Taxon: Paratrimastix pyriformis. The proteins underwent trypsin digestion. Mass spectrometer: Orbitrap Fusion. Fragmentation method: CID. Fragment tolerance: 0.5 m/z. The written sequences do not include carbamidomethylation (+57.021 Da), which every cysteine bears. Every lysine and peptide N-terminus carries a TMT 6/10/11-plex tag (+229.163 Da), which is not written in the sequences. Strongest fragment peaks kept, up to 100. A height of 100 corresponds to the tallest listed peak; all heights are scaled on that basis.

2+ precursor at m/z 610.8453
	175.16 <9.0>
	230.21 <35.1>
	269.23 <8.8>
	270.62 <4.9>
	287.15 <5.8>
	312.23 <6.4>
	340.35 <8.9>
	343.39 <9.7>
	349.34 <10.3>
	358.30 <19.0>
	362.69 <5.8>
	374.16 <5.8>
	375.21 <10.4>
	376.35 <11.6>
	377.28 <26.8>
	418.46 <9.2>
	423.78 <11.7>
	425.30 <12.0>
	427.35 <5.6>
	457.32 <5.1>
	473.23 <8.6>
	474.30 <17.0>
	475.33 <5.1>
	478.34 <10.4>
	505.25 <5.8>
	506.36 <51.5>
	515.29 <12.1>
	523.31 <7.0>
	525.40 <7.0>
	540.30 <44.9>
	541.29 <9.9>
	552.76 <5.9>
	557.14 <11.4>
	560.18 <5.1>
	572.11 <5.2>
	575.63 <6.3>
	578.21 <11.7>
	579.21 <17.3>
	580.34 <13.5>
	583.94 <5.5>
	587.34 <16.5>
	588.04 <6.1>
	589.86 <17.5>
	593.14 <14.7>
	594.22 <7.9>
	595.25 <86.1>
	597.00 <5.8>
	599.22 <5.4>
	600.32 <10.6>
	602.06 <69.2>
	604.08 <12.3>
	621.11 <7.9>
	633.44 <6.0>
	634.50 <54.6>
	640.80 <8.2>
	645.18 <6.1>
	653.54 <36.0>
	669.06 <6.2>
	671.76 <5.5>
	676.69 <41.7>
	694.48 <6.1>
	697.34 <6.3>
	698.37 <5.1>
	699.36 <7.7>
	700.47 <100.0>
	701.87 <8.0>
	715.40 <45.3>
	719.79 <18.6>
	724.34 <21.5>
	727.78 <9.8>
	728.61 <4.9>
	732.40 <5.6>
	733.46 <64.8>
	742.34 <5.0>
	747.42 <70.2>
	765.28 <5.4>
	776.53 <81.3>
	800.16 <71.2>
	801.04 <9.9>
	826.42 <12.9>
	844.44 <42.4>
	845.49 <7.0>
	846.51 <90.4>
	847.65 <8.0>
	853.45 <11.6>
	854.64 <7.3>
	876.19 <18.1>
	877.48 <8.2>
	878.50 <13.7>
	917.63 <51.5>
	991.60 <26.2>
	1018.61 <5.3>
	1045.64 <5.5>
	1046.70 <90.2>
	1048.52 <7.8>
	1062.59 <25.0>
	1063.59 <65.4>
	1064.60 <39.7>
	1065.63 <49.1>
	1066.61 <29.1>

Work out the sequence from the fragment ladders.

Converting the precursor at m/z 610.8453 (2+) to neutral mass gives 1219.676 Da.

Starting from water plus a proton (19.018), the y series reads from the C-terminus:
y1 175.16: +156.14 = R
y3 375.21: +200.05 = a gap that fits A + E, or L/I + S, or T + V (order open)
y4 474.30: +99.09 = V
y5 587.34: +113.04 = L/I
y6 715.40: +128.06 = Q
y7 844.44: +129.04 = E
Between the last y ion and the whole peptide (MH+): 376.24 = F with the terminal +229.16

b series, read from the N-terminus, beginning at a proton (1.007):
b1 377.28: +376.27 = F with the terminal +229.16
b2 506.36: +129.08 = E
b3 634.50: +128.14 = Q
b4 747.42: +112.92 = L/I
b5 846.51: +99.09 = V
b6 917.63: +71.12 = A
b7 1046.70: +129.07 = E
Spacing between the final b ion and MH+ minus water: 155.97 = R

FEQLVAER, calculated mass 1219.676 Da, is the peptide that was matched. Caveat: nothing in these steps tells L from I.

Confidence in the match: 0.99
Ions assigned: y1 175.16 | y3 375.21 | y4 474.30 | y5 587.34 | y6 715.40 | y7 844.44 | b1 377.28 | b2 506.36 | b3 634.50 | b4 747.42 | b5 846.51 | b6 917.63 | b7 1046.70 | y2-NH3 287.15 | y4-NH3 457.32 | y6-H2O 697.34 | a2 478.34 | a7 1018.61 | a1 or y6-H2O++ 349.34 | y6++ or y3-NH3 358.30 | prec-H2O++ 602.06 | y4 iso1 475.33 | y7 iso1 845.49 | b5 iso1 847.65